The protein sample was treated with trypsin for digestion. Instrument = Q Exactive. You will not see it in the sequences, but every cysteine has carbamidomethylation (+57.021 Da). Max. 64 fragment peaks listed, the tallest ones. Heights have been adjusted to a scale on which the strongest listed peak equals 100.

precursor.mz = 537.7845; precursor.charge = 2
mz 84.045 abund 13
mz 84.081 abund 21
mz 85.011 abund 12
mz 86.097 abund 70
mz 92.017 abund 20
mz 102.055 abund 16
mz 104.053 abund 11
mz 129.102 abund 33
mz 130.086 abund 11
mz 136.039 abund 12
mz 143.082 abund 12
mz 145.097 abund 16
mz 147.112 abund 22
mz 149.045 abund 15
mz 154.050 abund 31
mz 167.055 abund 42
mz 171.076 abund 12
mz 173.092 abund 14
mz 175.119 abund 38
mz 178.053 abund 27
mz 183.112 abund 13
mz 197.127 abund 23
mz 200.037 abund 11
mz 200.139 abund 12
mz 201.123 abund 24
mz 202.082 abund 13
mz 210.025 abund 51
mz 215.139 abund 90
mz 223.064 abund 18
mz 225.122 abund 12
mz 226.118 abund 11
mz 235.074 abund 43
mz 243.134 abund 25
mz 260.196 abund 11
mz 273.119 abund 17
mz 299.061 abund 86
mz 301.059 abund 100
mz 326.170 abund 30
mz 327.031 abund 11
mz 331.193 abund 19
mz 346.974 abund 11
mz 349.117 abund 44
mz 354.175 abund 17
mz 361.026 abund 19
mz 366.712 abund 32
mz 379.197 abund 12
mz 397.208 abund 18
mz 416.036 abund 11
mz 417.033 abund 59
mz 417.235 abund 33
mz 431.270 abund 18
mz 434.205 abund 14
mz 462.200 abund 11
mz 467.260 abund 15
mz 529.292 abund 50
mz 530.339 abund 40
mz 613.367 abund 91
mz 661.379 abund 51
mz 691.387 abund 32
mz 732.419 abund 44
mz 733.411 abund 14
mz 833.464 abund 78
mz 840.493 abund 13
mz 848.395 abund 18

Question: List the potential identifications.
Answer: SM[Oxidation]NIPQQIK (prob. 99%)

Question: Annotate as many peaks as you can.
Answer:
- y5, 613.367
- imm. L/I, 86.097
- b3, 349.117
- b2, 235.074
- y1-H2O, 129.102
- y1, 147.112
- imm. K-NH3, 84.081
- a4, 434.205
- imm. Q-NH3, 84.045
- y7, 840.493
- b2-CH4SO, 171.076
- b4, 462.200
- y2, 260.196
- imm. M, 104.053
- y1-NH3, 130.086

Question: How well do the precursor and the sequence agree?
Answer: theoretical_mz=537.7842; error=+0.5 ppm.